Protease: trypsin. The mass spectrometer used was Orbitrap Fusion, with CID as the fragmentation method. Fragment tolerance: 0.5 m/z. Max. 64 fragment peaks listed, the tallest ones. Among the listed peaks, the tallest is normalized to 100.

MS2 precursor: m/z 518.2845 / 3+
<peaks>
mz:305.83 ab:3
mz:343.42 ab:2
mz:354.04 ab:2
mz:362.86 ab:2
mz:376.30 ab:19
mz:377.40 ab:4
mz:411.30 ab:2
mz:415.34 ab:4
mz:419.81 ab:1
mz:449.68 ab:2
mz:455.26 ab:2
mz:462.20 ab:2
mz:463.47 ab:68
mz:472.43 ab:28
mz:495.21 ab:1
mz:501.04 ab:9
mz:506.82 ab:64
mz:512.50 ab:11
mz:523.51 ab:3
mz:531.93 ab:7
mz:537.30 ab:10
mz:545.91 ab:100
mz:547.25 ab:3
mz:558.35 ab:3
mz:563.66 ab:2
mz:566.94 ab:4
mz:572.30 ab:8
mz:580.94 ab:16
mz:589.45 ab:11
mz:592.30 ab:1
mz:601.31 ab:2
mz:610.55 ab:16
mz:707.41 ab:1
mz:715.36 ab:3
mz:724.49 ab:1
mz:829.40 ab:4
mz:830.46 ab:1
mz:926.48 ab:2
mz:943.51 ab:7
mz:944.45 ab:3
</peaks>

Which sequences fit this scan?
(+229.16)-IEENNNFSK(+229.16) (prob. 0.90); (+229.16)-LEENNNFSK(+229.16) (prob. 0.10)

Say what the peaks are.
305.83  y3++
362.86  y4++
376.30  y1
377.40  y1 isotope
415.34  b5++
463.47  y2
472.43  b2 or b6++
512.50  parent-H2O+++
545.91  b7++
589.45  b8++
610.55  y3
715.36  b4
724.49  y4
829.40  b5
830.46  b5 isotope
943.51  b6
944.45  b6 isotope

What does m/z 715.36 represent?
mz=715.36; ion=b4; description=the first 4 residues (IEEN), charge 1+

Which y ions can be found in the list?
y1, y2, y3 and y4.

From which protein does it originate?
Stathmin (STMN1, P16949), residues 87 to 95; it is shared, with other genes numbering 1.